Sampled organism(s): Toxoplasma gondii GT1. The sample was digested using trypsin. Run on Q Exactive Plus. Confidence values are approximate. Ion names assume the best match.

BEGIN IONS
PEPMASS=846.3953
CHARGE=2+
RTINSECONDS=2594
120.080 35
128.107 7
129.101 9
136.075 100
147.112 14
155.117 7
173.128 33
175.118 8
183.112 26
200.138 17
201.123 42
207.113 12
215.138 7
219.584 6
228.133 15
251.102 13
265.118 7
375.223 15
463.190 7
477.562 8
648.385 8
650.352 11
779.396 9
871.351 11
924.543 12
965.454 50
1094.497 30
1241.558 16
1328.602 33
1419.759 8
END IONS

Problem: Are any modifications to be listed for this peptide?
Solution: Modifications to report: none.

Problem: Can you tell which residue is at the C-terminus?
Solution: It is lysine (K).

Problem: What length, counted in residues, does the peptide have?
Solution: Its length is 14 residues.

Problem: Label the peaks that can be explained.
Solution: y1 +K 147.11, y3 +VE 375.22, y5 +FQ 650.35, y6 +E 779.40, y8 +GE 965.45, y9 +E 1094.50, y10 +F 1241.56, y11 +S 1328.60, b2 +VT 201.12, y1-H2O 129.10, b2-H2O 183.11, a2 173.13, internal QV-CO 200.14, internal QV 228.13, internal YS 251.10, internal TY 265.12, imm(F) 120.08, imm(Y) 136.08

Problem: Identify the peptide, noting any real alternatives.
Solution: VTYSFEGEEFQVEK
Conf.: 0.99

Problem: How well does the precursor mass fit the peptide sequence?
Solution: From the calculated m/z, 846.3936, an error of +2.0 ppm follows.